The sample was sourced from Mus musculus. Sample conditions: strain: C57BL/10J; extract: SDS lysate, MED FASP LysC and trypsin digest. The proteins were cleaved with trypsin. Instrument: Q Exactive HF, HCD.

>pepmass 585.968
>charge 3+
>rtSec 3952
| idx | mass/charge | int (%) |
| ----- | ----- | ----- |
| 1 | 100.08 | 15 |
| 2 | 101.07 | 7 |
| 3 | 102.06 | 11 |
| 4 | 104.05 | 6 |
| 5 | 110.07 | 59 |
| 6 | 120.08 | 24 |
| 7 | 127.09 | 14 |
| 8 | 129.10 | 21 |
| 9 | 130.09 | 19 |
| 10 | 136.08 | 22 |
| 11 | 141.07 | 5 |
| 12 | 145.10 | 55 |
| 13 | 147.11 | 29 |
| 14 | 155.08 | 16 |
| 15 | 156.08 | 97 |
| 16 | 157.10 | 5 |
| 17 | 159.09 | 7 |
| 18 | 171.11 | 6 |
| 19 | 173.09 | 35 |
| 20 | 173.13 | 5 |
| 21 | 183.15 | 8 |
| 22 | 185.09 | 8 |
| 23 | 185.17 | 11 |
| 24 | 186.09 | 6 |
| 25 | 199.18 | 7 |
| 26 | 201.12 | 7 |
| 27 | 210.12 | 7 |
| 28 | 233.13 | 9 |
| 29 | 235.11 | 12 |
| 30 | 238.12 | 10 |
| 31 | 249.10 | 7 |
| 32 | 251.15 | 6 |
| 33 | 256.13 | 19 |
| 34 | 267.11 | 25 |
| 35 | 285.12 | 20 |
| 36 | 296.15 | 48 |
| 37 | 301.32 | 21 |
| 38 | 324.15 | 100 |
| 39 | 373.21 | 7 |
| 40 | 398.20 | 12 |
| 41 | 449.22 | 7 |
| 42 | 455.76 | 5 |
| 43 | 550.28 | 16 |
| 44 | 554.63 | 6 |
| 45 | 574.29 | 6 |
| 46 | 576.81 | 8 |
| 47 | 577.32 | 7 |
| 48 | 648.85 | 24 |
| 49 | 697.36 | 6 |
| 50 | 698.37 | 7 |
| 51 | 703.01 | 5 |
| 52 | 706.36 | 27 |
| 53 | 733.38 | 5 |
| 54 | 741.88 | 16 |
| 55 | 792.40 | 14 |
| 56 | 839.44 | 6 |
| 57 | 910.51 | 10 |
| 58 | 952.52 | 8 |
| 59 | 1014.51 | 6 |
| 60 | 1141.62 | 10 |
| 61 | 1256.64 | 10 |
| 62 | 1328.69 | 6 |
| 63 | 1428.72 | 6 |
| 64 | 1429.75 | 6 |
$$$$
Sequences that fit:
1. ATTADGSSILDRAVIEH [very strong]
PTMs: none | Elemental formula: C73H122N22O28 | Bonds covered: 9 of 16 | Source protein: COP9 signalosome complex subunit 4 (Cops4, O88544) | Position in protein: 291-307 | Residues the ladder does not order: A1-T2, G6-I9, D11-V14
Ion assignments:
156.08	y1 +H
285.12	y2 +E
398.20	y3 +I
839.44	y7
952.52	y8 +L
648.85	y12^2
706.36	y13^2 +D
741.88	y14^2 +A
792.40	y15^2 +T
173.09	b2 +AT
267.11	y2-H2O
697.36	y13-H2O^2
155.08	b2-H2O
256.13	b3-H2O
145.10	a2
171.11	internal-AV
173.13	internal-SI-CO
201.12	internal-SI
102.06	Imm-E
110.07	Imm-H